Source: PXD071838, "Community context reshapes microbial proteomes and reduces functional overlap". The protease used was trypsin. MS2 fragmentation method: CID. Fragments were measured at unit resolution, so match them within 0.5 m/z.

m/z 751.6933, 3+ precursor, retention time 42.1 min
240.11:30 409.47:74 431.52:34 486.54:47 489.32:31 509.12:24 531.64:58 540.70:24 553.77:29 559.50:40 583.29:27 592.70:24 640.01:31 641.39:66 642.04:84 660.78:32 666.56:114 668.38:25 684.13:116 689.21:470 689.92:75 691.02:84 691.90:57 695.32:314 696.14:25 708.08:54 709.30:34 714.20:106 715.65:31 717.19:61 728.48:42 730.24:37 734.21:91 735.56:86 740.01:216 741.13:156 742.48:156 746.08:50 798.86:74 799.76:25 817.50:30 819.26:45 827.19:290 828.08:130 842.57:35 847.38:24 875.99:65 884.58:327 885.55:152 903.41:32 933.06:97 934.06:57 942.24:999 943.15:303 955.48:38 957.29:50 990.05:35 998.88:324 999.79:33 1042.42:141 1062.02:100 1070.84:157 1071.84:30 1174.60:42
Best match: LGSIDDGNTVSDFDKEEQKR (prob. 99%)
Modifications: none | Formula: C93H149N27O38 | Calculated monoisotopic mass: 2252.0557 Da | Mass error: +1.1 ppm | Matched intensity: 53% | Bond coverage: 12 of 19 | Organism: Butyrivibrio fibrisolvens | Order not fixed by the main ion series: G7-T9, S11-D12, F13-D14, E17-R20
Explained peaks:
240.11 30 b3-H2O
409.47 74 ?
431.52 34 ?
486.54 47 ?
489.32 31 ?
509.12 24 ?
531.64 58 ?
540.70 24 ?
553.77 29 ?
559.50 40 ?
583.29 27 b6-H2O
592.70 24 ?
640.01 31 ?
641.39 66 y10++
642.04 84 ?
660.78 32 ?
666.56 114 ?
668.38 25 ?
684.13 116 ?
689.21 470 y5
689.92 75 ?
691.02 84 y11++
691.90 57 ?
695.32 314 y18+++
696.14 25 ?
708.08 54 ?
709.30 34 ?
714.20 106 y19+++
715.65 31 ?
717.19 61 ?
728.48 42 ?
730.24 37 ?
734.21 91 ?
735.56 86 ?
740.01 216 ?
741.13 156 ?
742.48 156 ?
746.08 50 ?
798.86 74 ?
799.76 25 ?
817.50 30 y6
819.26 45 ?
827.19 290 y14++
828.08 130 ?
842.57 35 ?
847.38 24 b16++
875.99 65 ?
884.58 327 y15++
885.55 152 ?
903.41 32 ?
933.06 97 y16-H2O++
934.06 57 ?
942.24 999 y16++
943.15 303 ?
955.48 38 ?
957.29 50 ?
990.05 35 ?
998.88 324 y17++
999.79 33 ?
1042.42 141 y18++ or b11-NH3
1062.02 100 ?
1070.84 157 y19++
1071.84 30 ?
1174.60 42 b12